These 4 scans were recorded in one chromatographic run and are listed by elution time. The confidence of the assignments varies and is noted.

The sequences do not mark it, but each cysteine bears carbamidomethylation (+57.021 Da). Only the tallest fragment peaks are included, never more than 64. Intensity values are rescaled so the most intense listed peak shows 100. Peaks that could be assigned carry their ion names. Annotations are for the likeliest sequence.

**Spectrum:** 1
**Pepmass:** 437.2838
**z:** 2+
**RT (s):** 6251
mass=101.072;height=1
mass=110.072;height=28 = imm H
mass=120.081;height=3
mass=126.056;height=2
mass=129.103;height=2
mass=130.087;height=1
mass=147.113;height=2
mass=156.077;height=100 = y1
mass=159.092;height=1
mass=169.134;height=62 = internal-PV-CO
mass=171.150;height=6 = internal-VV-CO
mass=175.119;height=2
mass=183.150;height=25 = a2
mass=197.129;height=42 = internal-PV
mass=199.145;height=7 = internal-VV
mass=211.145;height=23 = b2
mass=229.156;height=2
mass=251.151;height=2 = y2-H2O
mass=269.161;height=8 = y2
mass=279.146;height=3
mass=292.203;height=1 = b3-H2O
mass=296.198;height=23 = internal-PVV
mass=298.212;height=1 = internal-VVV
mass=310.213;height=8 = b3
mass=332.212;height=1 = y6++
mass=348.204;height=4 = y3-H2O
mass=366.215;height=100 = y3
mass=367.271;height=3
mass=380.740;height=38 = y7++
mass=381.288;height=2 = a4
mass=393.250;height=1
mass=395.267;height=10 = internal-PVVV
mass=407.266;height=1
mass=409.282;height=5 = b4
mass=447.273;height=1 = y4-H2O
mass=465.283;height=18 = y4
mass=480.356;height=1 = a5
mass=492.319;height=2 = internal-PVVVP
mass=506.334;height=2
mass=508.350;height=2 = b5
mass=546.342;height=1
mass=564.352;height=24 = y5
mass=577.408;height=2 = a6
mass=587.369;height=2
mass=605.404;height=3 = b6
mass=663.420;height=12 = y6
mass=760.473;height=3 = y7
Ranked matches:
- LPVVVPLH [firm, 99%]

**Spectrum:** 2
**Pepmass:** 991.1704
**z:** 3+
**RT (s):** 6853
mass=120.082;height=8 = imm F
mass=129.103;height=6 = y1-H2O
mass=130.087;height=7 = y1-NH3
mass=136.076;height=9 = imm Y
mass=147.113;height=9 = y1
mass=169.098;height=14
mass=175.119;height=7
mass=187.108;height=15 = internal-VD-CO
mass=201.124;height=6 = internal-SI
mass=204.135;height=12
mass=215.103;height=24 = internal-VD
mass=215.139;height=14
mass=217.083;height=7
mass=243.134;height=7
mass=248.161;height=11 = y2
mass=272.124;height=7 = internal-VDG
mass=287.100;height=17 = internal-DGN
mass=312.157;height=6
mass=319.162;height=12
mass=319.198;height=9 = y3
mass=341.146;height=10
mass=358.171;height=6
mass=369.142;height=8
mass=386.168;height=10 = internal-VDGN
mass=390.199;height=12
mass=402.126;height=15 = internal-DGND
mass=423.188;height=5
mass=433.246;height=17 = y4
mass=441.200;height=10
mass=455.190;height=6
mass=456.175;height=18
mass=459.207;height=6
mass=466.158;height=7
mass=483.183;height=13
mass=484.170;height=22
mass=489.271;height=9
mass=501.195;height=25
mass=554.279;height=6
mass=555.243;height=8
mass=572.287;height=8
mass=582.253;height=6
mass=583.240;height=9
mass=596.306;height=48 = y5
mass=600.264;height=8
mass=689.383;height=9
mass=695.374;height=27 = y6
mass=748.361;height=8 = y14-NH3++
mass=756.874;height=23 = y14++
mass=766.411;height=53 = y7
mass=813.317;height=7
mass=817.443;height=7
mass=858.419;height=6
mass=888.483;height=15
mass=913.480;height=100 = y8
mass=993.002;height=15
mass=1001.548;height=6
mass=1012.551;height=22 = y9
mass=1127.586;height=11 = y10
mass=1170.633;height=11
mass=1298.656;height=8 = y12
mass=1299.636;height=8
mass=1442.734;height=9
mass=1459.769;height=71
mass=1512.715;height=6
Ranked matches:
- IAARGPGYGIM[Oxidation]SIRVDGNDVFAVYNATK [good, 90%]

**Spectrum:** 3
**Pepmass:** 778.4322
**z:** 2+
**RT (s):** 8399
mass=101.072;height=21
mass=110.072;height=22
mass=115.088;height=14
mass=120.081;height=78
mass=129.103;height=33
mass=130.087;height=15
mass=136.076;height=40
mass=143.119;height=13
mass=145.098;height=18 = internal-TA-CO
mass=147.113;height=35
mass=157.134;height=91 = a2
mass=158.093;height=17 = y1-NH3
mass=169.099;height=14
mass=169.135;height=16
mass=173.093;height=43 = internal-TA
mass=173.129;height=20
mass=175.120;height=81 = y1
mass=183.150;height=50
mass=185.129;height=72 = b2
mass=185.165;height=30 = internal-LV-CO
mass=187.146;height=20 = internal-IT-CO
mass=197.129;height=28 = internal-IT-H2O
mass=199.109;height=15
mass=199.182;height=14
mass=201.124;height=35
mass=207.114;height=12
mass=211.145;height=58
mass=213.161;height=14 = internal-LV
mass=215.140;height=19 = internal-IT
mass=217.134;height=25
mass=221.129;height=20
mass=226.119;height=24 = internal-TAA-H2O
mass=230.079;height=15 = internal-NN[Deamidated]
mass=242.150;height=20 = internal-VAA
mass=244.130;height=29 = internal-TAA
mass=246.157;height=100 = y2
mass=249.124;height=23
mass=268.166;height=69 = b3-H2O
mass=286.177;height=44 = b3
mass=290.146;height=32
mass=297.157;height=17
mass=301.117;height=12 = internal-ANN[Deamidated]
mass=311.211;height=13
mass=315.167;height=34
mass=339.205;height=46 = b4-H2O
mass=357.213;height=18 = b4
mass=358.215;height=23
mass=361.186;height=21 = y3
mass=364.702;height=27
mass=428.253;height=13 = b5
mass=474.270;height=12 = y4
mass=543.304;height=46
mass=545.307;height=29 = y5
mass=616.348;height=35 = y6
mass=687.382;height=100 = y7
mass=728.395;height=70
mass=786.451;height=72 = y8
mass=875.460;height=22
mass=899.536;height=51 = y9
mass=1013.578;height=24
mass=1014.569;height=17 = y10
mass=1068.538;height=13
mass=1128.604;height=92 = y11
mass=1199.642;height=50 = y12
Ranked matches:
- AITAANN[Deamidated]LVAAAIDAR [tentative, 50%]
- AITAAN[Deamidated]NLVAAAIDAR [tentative, 50%]

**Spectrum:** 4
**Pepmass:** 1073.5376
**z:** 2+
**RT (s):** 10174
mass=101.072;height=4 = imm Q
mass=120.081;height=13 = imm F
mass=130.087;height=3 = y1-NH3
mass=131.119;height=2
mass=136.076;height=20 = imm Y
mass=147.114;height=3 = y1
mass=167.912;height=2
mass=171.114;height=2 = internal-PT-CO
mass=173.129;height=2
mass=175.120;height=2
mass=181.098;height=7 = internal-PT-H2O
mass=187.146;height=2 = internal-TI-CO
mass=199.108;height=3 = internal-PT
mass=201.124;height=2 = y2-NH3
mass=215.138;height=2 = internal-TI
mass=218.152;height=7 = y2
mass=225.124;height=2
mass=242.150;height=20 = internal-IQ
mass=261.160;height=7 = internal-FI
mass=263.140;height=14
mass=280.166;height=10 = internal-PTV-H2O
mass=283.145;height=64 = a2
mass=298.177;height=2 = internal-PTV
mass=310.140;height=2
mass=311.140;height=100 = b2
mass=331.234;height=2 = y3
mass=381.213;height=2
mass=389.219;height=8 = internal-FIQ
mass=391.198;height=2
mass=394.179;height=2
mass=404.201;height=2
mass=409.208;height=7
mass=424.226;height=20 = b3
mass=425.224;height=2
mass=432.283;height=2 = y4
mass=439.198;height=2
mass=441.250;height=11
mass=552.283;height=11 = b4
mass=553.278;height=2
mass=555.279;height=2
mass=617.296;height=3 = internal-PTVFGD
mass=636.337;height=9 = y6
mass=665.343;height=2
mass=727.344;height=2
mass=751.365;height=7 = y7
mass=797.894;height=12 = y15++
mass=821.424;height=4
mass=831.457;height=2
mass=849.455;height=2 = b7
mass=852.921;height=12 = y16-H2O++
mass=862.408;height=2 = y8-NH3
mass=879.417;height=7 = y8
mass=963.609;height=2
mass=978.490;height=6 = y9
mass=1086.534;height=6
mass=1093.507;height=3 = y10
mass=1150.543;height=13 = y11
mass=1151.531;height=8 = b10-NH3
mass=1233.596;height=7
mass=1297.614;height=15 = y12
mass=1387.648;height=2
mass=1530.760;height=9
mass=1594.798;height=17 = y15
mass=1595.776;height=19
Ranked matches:
- YFIQPTVFGDVQDGM[Oxidation]TIAK [firm, 99%]

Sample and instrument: In terms of species, the sample is from Homo sapiens. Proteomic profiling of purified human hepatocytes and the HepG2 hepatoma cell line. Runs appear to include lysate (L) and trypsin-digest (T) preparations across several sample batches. Ion dissociation was performed by HCD.